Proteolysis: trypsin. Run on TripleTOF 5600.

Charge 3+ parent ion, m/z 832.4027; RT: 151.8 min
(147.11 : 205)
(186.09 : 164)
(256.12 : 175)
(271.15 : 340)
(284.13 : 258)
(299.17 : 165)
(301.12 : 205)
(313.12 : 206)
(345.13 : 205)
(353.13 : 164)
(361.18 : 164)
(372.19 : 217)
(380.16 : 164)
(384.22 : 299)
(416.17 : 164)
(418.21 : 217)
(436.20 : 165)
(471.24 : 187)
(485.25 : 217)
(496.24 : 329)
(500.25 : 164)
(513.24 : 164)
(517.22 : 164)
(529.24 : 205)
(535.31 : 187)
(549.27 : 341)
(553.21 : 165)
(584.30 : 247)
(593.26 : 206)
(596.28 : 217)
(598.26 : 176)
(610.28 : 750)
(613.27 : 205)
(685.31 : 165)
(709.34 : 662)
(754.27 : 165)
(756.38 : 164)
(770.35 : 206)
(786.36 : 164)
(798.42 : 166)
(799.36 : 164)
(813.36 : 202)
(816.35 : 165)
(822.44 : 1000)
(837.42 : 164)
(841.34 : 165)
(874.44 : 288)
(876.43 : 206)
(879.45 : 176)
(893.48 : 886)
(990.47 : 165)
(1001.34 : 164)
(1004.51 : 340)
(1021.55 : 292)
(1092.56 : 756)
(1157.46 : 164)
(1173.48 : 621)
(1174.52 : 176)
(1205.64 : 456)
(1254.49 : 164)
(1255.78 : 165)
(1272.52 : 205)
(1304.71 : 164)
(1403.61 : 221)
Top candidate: ANDDAGDGTTTATVLAQAIVNEGYK, 0.90
Modifications: none; Formula: C104H167N29O42; Precursor error: +1.6 ppm; Intensity explained: 46%; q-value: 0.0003; Precursor neutral mass: 2494.186 Da; Order not fixed by the main ion series: A1-N2, D4-T13, A16-Q17, E22-Y24
What each peak is: y1 147.11 | b2 186.09 | b3 301.12 | int(LAQA) 384.22 | y4 496.24 | y5-17 593.26 | y5 610.28 | y6 709.34 | y7 822.44 | y8-17 876.43 | y8 893.48 | y9-17 1004.51 | y10 1092.56 | b13-18 1173.48 | y11 1205.64 | b14-18 1272.52 | y12 1304.71 | b15 1403.61